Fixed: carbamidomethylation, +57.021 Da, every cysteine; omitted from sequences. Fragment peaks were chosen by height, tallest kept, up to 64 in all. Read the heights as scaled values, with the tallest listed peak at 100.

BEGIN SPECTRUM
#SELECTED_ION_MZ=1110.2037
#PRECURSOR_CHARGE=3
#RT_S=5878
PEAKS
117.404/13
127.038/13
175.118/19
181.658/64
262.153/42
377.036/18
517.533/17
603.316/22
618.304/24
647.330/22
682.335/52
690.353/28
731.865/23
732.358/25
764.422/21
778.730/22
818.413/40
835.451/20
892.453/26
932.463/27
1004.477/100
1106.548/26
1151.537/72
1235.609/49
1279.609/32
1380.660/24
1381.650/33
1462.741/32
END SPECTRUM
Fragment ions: 175.118 y1; 262.153 y2; 603.316 y5; 618.304 b13²⁺; 682.335 b14²⁺; 690.353 y6; 731.865 b15²⁺; 818.413 y7; 835.451 b9; 892.453 b10; 1004.477 y9; 1106.548 b12; 1151.537 y10; 1235.609 b13; 1279.609 y11; 1380.660 y12; 1462.741 b15
Call: AGIQSGLHAGDVEQVIGGCVTQFGEQSNNISR
Probability correct: 90%
Could also be: nothing close
Modified residues: only the fixed ones
Chemical formula: C138H222N44O50S
Calculated mass: 3327.5902 Da
Precursor mass error: -0.3 ppm
Share of listed intensity explained: 70%
Bond coverage: 15 of 31
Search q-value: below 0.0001
Observed mass: 3327.589 Da
Residues the ladder does not order: A1-A9, D11-V12, I16-V20, G24-E25, N28-I30

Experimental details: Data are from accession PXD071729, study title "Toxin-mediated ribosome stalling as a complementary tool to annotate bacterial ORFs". Biological source: Mycobacterium tuberculosis H37Rv. The proteins underwent trypsin digestion. MS instrument: Orbitrap Eclipse.